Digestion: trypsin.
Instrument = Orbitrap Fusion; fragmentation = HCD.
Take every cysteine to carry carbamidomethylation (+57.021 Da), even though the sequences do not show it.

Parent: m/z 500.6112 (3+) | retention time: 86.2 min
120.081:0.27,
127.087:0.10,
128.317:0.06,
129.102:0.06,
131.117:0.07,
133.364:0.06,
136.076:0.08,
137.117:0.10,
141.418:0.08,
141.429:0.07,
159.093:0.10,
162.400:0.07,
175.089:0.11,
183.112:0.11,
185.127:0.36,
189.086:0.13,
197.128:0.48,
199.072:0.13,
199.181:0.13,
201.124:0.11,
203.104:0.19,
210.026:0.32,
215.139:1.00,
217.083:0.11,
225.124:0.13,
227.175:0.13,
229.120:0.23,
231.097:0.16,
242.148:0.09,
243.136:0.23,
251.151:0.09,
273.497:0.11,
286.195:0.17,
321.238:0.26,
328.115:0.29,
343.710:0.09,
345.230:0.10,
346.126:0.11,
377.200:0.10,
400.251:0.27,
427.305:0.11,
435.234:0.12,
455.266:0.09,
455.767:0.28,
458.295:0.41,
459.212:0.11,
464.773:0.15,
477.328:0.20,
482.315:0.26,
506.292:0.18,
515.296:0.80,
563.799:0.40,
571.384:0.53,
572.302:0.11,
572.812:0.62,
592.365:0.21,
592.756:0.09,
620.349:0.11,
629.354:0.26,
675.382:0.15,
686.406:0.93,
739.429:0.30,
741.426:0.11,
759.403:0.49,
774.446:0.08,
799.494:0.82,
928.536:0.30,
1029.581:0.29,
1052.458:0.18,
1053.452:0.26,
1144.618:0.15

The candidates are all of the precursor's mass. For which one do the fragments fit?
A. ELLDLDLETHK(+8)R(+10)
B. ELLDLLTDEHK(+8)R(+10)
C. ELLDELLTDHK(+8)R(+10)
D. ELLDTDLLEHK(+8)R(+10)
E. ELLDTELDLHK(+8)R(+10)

E

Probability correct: 0.99
Ions assigned: y1 185.127, internal DT-CO 189.086, internal DT-H2O 199.072, internal LL-CO 199.181, internal LD-CO 201.124, internal TE-CO 203.104, a2 215.139, internal DT 217.083, b2-H2O 225.124, internal LL 227.175, internal LD 229.120, internal TE 231.097, b2 243.136, internal LH 251.151, y4++ 286.195, y2 321.238, internal DTE-H2O 328.115, y5++ 343.710, internal DTE 346.126, y6++ 400.251, y7-H2O++ 455.767, y3 458.295, internal LDTE 459.212, y7++ 464.773, y8-H2O++ 506.292, y8++ 515.296, y9-H2O++ 563.799, y4 571.384, b5 572.302, y9++ 572.812, y10-H2O++ 620.349, y10++ 629.354, y5 686.406, y6 799.494, y7 928.536, y8 1029.581, y9 1144.618